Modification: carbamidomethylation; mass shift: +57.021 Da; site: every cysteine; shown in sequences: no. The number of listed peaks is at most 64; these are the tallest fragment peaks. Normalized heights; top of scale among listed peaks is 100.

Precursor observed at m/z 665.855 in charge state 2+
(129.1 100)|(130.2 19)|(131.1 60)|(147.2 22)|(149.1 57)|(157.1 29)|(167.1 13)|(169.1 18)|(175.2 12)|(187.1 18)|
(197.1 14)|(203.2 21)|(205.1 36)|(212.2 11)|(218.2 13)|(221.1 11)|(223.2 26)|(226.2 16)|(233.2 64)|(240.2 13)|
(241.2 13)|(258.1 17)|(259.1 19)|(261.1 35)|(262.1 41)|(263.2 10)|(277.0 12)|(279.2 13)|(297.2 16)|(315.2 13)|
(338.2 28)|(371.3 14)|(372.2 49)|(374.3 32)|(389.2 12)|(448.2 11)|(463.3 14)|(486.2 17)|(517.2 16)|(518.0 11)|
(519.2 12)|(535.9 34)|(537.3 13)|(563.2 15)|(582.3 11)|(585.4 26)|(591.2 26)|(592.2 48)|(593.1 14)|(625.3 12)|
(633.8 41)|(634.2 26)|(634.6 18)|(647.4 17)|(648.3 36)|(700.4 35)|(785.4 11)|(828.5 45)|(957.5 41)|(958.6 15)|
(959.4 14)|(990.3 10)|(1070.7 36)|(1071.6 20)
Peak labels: 147.2 -> y1 | 218.2 -> y2 | 372.2 -> y4 | 486.2 -> y5 | 585.4 -> y6 | 700.4 -> y7 | 828.5 -> y8 | 957.5 -> y9 | 1070.7 -> y10 | 535.9 -> y10^2 | 261.1 -> b2 | 374.3 -> b3 | 129.1 -> y1-18 | 258.1 -> y3-17 | 233.2 -> a2 | 958.6 -> y9 iso1 | 1071.6 -> y10 iso1
What it could be: {"M(ox)LLEKDVNPGAK": "very high"}
Elemental formula: C57H99N15O19S
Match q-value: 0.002
Observed mass: 1329.695 Da

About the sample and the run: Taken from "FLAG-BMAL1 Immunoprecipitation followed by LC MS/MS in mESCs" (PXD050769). Sample source (organism): Mus musculus. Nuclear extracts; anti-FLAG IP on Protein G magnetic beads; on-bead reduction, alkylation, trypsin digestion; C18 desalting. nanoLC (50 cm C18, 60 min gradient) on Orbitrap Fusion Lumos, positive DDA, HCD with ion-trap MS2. Experimental condition: strain: embryonic stem cells; material: nuclear extract; genotype: FLAG-BMAL1 expressing; treatment: anti-FLAG immunoprecipitation; extract: anti-FLAG pull-down, on-bead tryptic digest. The protease here was trypsin. For these spectra the fragmentation method was HCD. Fragment tolerance: 0.5 m/z.